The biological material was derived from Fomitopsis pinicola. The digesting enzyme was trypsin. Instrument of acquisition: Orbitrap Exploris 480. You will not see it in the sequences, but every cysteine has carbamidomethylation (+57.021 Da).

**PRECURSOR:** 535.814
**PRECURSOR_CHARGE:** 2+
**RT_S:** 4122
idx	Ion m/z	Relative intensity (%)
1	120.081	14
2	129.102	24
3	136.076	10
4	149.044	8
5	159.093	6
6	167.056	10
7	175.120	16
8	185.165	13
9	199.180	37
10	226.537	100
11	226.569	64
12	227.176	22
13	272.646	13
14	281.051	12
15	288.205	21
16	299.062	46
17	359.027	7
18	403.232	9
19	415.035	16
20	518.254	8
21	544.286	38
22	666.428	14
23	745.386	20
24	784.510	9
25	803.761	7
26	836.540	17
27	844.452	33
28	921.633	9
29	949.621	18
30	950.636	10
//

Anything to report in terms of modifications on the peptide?
None to report.

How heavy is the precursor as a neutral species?
Multiplying (m/z − 1.00728) by 2 gives a neutral mass of 1069.613 Da.

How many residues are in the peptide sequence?
It contains 9 residues.

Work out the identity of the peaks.
175.120 = y(1) +R | 288.205 = y(2) +L | 403.232 = y(3) +D | 518.254 = y(4) +D | 745.386 = y(6) +NI | 844.452 = y(7) +V | 227.176 = b(2) +LI | 199.180 = a(2)

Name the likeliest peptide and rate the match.
LIVNIDDLR (0.99)
Likely interfering peptide: SLRPLVVALIPGQSR [z=3] - 544.286 = y(5) | 666.428 = b(6) | 836.540 = b(8) | 949.621 = b(9)